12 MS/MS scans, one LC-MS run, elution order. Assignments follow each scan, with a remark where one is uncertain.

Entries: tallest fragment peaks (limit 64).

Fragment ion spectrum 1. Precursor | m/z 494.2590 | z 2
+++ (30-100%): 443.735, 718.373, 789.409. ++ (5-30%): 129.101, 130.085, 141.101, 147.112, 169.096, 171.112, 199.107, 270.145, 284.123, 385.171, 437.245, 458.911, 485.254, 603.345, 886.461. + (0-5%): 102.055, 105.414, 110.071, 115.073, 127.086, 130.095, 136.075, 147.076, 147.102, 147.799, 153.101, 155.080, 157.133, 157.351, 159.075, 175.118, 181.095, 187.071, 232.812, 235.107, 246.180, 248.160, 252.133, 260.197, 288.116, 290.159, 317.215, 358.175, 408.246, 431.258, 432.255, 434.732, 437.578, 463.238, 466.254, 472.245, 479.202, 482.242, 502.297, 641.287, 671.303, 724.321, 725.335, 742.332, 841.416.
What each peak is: 147.112 is y1 | 246.180 is y2 | 317.215 is y3 | 431.258 is y4 | 502.297 is y5 | 603.345 is y6 | 718.373 is y7 | 789.409 is y8 | 886.461 is y9 | 443.735 is y9 2+ | 199.107 is b2 | 270.145 is b3 | 385.171 is b4 | 671.303 is b7 | 742.332 is b8 | 129.101 is y1-H2O | 130.085 is y1-NH3 | 434.732 is y9-H2O 2+ | 181.095 is b2-H2O | 252.133 is b3-H2O | 724.321 is b8-H2O | 171.112 is a2 | 485.254 is parent-H2O 2+ | 141.101 is int(PA-CO) | 159.075 is int(AD-CO) | 169.096 is int(PA) | 187.071 is int(AD) | 284.123 is int(PAD)
Top candidate: TPADTANAVK 0.99
Elemental formula: C41H70N12O16; Mass error: +0.2 ppm; Bond coverage: 9 of 9

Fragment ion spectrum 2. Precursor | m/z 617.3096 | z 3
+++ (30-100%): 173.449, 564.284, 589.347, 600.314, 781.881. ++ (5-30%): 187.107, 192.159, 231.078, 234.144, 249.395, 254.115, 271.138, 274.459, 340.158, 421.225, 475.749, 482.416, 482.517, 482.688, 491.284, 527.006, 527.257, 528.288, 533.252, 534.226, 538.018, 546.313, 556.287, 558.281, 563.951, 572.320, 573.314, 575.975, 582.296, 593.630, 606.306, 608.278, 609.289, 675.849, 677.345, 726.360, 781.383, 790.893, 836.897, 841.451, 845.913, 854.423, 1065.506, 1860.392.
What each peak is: 234.144 is y2 | 491.284 is y4 | 606.306 is y5 | 677.345 is y6 | 475.749 is y9 2+ | 1065.506 is y10 | 533.252 is y10 2+ | 675.849 is y12 2+ | 726.360 is y13 2+ | 854.423 is y15 2+ | 593.630 is y16 3+ | 271.138 is b3 | 781.383 is y14-H2O 2+ | 781.881 is y14-NH3 2+ | 845.913 is y15-NH3 2+ | 254.115 is b3-NH3
Top candidate: AAQQTK[Carboxymethyl]VDSSVADKESK 0.70

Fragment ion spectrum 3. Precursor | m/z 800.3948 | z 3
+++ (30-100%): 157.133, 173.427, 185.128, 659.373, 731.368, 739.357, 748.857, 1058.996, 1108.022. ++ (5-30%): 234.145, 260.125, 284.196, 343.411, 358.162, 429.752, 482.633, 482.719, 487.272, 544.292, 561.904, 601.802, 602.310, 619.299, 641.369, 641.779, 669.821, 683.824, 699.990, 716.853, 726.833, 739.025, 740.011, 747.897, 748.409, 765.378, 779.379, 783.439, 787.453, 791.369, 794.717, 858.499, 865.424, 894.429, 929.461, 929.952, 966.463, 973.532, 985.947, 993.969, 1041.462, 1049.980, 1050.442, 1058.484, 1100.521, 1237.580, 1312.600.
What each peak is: 234.145 is y2 | 659.373 is y7 | 787.453 is y8 | 858.499 is y9 | 429.752 is y9 2+ | 973.532 is y10 | 487.272 is y10 2+ | 601.802 is y12 2+ | 929.461 is y17 2+ | 993.969 is y18 2+ | 1058.484 is y19 2+ | 1108.022 is y20 2+ | 185.128 is b2 | 284.196 is b3 | 641.369 is y7-H2O | 1049.980 is y19-NH3 2+ | 157.133 is a2 | 794.717 is parent-NH3 3+ | 358.162 is int(VEE)
Top candidate: AIVEESNKYYNDN[Deamidated]AKPGSLASK 0.70; or AIVEESNKYYN[Deamidated]DNAKPGSLASK 0.15
The fragments leave the site open.

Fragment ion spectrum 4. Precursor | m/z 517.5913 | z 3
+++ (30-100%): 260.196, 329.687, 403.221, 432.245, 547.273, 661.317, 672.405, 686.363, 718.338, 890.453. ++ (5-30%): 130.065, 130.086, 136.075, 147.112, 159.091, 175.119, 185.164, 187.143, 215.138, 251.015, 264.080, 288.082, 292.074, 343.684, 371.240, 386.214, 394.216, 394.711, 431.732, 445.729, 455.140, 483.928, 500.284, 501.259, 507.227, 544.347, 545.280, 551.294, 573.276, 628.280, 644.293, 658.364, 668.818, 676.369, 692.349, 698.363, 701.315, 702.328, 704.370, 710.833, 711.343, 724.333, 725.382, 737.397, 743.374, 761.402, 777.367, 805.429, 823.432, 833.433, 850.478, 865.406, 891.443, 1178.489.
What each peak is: 147.112 is y1 | 260.196 is y2 | 432.245 is y4 | 547.273 is y5 | 661.317 is y6 | 718.338 is y7 | 865.406 is y8 | 668.818 is y11 2+ | 215.138 is b2 | 371.240 is b3 | 500.284 is b4 | 686.363 is b5 | 343.684 is b5 2+ | 833.433 is b6 | 890.453 is b7 | 445.729 is b7 2+ | 130.086 is y1-NH3 | 644.293 is y6-NH3 | 701.315 is y7-NH3 | 710.833 is y12-NH3 2+ | 187.143 is a2 | 658.364 is a5 | 288.082 is int(N[Deamidated]GD) | 573.276 is int(TREW) | 159.091 is W immonium
Top candidate: LTREWFGNN[Deamidated]GDLK 0.99
Elemental formula: C69H103N19O22; Mass error: -0.3 ppm; Bond coverage: 10 of 12

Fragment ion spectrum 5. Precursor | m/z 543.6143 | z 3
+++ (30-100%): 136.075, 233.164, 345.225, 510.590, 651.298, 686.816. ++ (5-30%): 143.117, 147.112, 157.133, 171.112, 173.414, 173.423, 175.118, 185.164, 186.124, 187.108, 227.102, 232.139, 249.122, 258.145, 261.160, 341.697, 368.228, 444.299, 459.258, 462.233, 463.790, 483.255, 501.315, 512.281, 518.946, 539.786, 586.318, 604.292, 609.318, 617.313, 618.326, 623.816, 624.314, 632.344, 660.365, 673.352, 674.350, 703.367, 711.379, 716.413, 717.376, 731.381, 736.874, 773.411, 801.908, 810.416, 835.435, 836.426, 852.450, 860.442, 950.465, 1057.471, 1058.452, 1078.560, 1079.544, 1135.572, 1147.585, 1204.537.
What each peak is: 147.112 is y1 | 261.160 is y2 | 459.258 is y8 2+ | 623.816 is y11 2+ | 510.590 is y13 3+
Top candidate: VPWVDDSGK[Carboxymethyl]VQVNK 0.30

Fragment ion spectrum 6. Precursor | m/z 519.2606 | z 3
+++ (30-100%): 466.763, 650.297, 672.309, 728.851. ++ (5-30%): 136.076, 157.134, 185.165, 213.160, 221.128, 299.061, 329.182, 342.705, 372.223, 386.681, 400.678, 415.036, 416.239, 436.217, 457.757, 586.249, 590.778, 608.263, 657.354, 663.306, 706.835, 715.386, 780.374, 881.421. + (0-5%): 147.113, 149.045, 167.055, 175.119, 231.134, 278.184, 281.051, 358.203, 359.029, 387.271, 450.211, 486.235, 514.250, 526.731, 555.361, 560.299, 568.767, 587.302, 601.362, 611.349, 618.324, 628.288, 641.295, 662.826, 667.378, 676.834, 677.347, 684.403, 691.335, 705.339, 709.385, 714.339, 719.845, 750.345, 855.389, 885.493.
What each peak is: 147.113 is y1 | 372.223 is y4 | 560.299 is y6 | 657.354 is y7 | 329.182 is y7 2+ | 590.778 is y12 2+ | 672.309 is y13 2+ | 728.851 is y14 2+ | 486.235 is y14 3+ | 213.160 is b2 | 663.306 is y13-H2O 2+ | 719.845 is y14-H2O 2+ | 185.165 is a2 | 136.076 is Y immonium
Top candidate: VLYGVTEVPSTPAGK and a calcium ion in place of two protons (+37.947 Da), position not fixed by the fragments 0.90

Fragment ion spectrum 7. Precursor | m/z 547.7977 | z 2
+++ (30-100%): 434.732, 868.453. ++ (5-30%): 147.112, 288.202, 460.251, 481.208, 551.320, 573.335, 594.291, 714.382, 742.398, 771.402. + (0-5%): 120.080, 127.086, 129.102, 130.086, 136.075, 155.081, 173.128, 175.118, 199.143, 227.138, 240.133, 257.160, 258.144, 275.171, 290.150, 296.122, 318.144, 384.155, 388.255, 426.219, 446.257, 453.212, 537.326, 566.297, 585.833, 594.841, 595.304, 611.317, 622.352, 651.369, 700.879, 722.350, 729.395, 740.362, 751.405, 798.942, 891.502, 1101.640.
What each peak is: 147.112 is y1 | 275.171 is y2 | 388.255 is y3 | 551.320 is y4 | 714.382 is y5 | 771.402 is y6 | 868.453 is y7 | 434.732 is y7 2+ | 227.138 is b2 | 129.102 is y1-H2O | 130.086 is y1-NH3 | 257.160 is y2-H2O | 258.144 is y2-NH3 | 426.219 is y7-NH3 2+ | 199.143 is a2 | 127.086 is int(PG-CO) | 155.081 is int(PG) | 318.144 is int(PGY) | 384.155 is int(GYY) | 481.208 is int(PGYY) | 594.291 is int(PGYYL) | 722.350 is int(PGYYLQ) | 136.075 is Y immonium
Top candidate: [Formyl]-VVPGYYLQK 0.85
Elemental formula: C53H79N11O14; Mass error: +0.0 ppm; Bond coverage: 7 of 8

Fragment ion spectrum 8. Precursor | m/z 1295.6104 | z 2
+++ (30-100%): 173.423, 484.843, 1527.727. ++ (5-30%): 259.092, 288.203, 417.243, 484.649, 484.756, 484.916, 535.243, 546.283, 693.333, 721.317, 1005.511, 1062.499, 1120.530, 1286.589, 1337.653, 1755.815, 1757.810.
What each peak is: 288.203 is y2 | 417.243 is y3 | 546.283 is y4 | 1005.511 is y8 | 1120.530 is y9 | 1527.727 is y12 | 1755.815 is y14 | 535.243 is b4 | 721.317 is b5 | 1062.499 is b8 | 1286.589 is parent-NH3 2+ | 259.092 is int(EE)
Top candidate: IYEEWLNNPYFDETTKEELR picked at isotope +1 0.90
Elemental formula: C118H169N27O39; Bond coverage: 9 of 19

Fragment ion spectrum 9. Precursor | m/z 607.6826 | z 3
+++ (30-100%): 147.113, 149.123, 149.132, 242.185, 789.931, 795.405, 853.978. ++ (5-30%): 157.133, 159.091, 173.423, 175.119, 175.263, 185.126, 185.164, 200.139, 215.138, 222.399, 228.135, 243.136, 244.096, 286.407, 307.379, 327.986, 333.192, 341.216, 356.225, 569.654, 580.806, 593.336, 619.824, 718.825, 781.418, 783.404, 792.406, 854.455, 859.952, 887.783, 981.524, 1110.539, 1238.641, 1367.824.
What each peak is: 147.113 is y1 | 333.192 is y2 | 795.405 is y6 | 1110.539 is y9 | 1238.641 is y10 | 619.824 is y10 2+ | 789.931 is y13 2+ | 853.978 is y14 2+ | 569.654 is y14 3+ | 242.185 is b2 | 781.418 is y13-NH3 2+ | 200.139 is int(NI-CO) | 228.135 is int(NI) | 341.216 is int(NII) | 159.091 is W immonium
Top candidate: IKNIIKDSLSDFLWK picked at isotope +1 0.99
Elemental formula: C86H138N20O23; Bond coverage: 7 of 14

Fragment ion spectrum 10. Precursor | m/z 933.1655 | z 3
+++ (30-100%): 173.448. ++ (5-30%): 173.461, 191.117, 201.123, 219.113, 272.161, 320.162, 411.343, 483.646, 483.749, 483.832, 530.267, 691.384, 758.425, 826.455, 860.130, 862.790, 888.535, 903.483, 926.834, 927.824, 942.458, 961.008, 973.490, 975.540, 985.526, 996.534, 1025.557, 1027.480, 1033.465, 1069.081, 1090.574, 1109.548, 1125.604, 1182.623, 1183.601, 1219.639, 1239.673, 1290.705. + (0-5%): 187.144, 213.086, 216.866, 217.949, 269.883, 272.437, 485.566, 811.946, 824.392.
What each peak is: 888.535 is y8 | 975.540 is y9 | 1090.574 is y10 | 903.483 is y16 2+ | 961.008 is y17 2+ | 1182.623 is y21 2+ | 860.130 is y23 3+ | 219.113 is b2 | 320.162 is b3 | 1219.639 is b22 2+ | 530.267 is b5-H2O | 973.490 is b9-H2O | 191.117 is a2 | 926.834 is parent-H2O 3+
Top candidate: AFTLDLSKDLAQQFKDSPVFGELVK picked at isotope +1 0.90
Elemental formula: C129H202N30O39; Bond coverage: 9 of 24

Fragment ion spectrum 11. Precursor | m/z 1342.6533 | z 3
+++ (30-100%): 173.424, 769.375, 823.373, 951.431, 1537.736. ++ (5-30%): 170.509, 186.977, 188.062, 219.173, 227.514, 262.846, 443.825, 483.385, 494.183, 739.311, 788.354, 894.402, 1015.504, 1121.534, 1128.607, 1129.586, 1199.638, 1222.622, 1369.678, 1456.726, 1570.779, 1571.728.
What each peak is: 823.373 is y6 | 894.402 is y7 | 951.431 is y8 | 1121.534 is y10 | 1537.736 is y14 | 769.375 is y14 2+
Top candidate: LIESPGDTEALAGEANPDDTTYLIPAFTGLGAPYWDSR picked at isotope +2 0.55

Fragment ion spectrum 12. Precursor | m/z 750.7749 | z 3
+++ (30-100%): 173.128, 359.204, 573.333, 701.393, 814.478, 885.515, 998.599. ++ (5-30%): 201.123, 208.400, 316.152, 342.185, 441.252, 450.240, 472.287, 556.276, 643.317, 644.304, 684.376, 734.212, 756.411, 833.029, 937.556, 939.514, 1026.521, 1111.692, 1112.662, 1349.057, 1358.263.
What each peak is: 359.204 is y3 | 472.287 is y4 | 573.333 is y5 | 701.393 is y6 | 814.478 is y7 | 885.515 is y8 | 998.599 is y9 | 1111.692 is y10 | 201.123 is b2 | 316.152 is b3 | 643.317 is b6 | 1026.521 is b10 | 684.376 is y6-NH3 | 173.128 is a2 | 441.252 is int(PMVI)
Top candidate: TVDPMVIAAQIILALQTIPSR 0.90
Elemental formula: C101H176N26O29S; Mass error: +9.4 ppm; Bond coverage: 12 of 20

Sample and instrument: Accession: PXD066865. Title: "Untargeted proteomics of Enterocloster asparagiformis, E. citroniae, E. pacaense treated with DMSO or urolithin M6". Conditions of this sample: material: cell lysate; treatment: vehicle (DMSO); time: 4 h. The digesting enzyme was trypsin. Tandem mass spectra were obtained on Orbitrap Fusion.